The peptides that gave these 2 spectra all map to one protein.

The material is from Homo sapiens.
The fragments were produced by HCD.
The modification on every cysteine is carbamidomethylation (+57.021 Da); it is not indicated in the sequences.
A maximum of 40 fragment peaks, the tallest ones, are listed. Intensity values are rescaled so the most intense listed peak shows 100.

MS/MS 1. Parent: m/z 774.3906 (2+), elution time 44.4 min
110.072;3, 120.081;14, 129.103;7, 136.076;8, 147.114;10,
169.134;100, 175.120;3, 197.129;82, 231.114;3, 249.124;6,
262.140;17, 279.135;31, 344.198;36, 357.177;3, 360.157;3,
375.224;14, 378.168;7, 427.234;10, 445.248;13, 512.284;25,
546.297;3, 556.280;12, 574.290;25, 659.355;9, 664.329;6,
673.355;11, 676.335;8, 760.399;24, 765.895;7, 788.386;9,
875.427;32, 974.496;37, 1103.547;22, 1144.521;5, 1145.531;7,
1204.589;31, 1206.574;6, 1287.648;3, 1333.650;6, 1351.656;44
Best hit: PVFTEVDTFHLDK (almost certain)
What each peak is: 147.114 [y1]; 262.140 [y2]; 375.224 [y3]; 512.284 [y4]; 659.355 [y5]; 760.399 [y6]; 875.427 [y7]; 974.496 [y8]; 1103.547 [y9]; 1204.589 [y10]; 1351.656 [y11]; 676.335 [y11^2]; 197.129 [b2]; 344.198 [b3]; 445.248 [b4]; 574.290 [b5]; 673.355 [b6]; 788.386 [b7]; 129.103 [y1-H2O]; 1333.650 [y11-H2O]; 427.234 [b4-H2O]; 556.280 [b5-H2O]; 169.134 [a2]; 546.297 [a5]; 231.114 [int FT-H2O]; 249.124 [int FT]; 360.157 [int FTE-H2O]; 378.168 [int FTE]; 110.072 [imm(H)]; 120.081 [imm(F)]

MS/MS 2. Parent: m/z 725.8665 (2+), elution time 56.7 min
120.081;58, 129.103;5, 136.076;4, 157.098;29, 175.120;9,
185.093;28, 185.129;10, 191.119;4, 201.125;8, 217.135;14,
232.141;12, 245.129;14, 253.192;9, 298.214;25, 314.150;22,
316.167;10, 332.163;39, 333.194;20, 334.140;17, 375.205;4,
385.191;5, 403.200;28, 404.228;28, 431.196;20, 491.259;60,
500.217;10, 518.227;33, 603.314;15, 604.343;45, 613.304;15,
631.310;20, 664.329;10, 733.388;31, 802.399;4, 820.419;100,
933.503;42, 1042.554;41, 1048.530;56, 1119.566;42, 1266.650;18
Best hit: SPFADLSELSATGR (almost certain)
What each peak is: 175.120 [y1]; 232.141 [y2]; 404.228 [y4]; 491.259 [y5]; 604.343 [y6]; 733.388 [y7]; 820.419 [y8]; 933.503 [y9]; 1048.530 [y10]; 1119.566 [y11]; 185.093 [b2]; 332.163 [b3]; 403.200 [b4]; 518.227 [b5]; 631.310 [b6]; 316.167 [y3-NH3]; 314.150 [b3-H2O]; 385.191 [b4-H2O]; 500.217 [b5-H2O]; 613.304 [b6-H2O]; 157.098 [a2]; 375.205 [a4]; 603.314 [a6]; 201.125 [int LS]; 217.135 [int PF-CO]; 245.129 [int PF]; 334.140 [int FAD]; 431.196 [int PFAD]; 120.081 [imm(F)]

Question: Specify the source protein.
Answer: Protein Z-dependent protease inhibitor (SERPINA10, Q9UK55).

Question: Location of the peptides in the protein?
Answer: PVFTEVDTFHLDK (248-260), SPFADLSELSATGR (362-375).

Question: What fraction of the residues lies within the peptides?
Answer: The peptides include 27 of the 444 residues of the protein (6%).